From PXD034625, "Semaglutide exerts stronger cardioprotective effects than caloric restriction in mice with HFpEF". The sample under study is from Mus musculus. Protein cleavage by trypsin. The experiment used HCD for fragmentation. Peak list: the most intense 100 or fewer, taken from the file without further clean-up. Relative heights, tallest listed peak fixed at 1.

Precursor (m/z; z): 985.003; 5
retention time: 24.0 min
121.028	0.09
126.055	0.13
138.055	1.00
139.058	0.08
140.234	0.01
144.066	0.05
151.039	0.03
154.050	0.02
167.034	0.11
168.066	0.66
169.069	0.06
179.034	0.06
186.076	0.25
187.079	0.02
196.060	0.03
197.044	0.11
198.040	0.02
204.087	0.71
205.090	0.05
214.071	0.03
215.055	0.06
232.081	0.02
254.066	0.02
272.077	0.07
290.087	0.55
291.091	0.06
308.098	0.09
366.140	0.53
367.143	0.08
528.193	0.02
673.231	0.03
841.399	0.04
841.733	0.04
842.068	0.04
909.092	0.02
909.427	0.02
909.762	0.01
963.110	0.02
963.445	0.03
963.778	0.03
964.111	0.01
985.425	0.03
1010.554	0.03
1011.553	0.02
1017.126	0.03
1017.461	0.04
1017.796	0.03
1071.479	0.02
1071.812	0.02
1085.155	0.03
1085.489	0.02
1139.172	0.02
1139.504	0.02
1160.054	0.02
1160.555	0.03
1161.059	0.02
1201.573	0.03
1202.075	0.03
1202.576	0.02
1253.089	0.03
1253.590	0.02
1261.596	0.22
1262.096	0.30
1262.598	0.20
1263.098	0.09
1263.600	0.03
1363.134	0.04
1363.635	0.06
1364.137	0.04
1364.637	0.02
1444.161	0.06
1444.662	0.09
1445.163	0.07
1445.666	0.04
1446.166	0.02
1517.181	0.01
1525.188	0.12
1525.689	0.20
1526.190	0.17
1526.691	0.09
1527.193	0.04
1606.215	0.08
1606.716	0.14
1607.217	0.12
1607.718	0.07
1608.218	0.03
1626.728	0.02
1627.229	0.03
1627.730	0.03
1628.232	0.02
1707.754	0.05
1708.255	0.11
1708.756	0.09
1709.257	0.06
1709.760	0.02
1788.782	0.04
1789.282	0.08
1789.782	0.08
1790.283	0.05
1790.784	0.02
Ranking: no peptide assigned
Neutral mass: 4919.979 Da